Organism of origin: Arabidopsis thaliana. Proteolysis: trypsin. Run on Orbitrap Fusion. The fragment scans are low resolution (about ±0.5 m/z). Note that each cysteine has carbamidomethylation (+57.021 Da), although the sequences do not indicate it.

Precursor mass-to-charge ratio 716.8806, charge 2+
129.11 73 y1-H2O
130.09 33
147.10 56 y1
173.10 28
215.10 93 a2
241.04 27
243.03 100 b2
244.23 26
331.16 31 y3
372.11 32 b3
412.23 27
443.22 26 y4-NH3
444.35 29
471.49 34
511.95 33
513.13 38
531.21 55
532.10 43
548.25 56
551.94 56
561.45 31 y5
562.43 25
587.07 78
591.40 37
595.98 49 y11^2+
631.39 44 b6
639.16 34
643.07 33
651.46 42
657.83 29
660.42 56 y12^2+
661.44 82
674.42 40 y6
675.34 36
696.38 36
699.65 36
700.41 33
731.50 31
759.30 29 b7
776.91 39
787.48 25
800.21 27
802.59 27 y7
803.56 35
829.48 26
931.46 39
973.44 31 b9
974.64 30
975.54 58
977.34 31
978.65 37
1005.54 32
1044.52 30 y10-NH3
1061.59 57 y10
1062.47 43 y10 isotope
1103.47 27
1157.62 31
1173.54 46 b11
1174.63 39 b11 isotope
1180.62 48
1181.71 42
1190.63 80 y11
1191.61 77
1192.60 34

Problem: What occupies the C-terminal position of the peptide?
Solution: Lysine, i.e. K.

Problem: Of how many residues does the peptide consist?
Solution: Residue count: 13.

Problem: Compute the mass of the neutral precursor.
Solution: Take the m/z, subtract 1.00728, multiply what remains by 2, and you get 1431.747 Da.

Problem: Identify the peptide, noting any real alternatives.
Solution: LEESGDKITEALK (99%)